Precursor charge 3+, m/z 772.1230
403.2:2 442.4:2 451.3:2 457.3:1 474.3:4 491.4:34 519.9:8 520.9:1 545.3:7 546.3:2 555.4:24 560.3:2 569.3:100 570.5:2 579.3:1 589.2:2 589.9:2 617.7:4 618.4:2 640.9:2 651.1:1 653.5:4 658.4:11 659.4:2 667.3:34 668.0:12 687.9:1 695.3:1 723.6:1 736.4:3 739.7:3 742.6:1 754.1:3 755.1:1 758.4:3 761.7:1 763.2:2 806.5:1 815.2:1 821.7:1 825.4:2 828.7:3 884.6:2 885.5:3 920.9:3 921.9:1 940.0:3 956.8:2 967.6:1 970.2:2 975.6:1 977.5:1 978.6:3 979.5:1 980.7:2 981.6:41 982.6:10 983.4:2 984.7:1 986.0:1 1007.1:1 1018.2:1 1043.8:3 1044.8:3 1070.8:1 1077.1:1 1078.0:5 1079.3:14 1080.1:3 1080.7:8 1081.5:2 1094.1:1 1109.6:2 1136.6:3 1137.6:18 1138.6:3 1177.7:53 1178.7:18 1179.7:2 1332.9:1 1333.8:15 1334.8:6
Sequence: (+304.21)-M(+15.99)K(+304.21)D(-18.01)GVPVPLIIAAGGGGR (0.70)
Ion assignments: b5²⁺ 569.3; y13 1177.7; y11 or b3 981.6; y11²⁺ or b3²⁺ 491.4; y15²⁺ or b7²⁺ 667.3; y13+i 1178.7; b5 1137.6; y15 or b7 1333.8; y8 658.4; b4²⁺ 519.9; y12 1080.7; y7 545.3; y6 474.3; b5+i 1138.6; b11²⁺ 885.5; y8+i 659.4; y7+i 546.3

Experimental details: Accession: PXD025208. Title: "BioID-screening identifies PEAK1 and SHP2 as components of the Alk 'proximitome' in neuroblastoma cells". The sample was sourced from Homo sapiens. Sample details: strain: neuroblastoma cell line expressing inducible ALK-BirA*; material: cells; extract: streptavidin pull-down of biotinylated proteins. enzyme=trypsin. Instrument: Orbitrap Fusion Lumos; fragmentation: CID. Fragment m/z values are accurate only to about 0.5.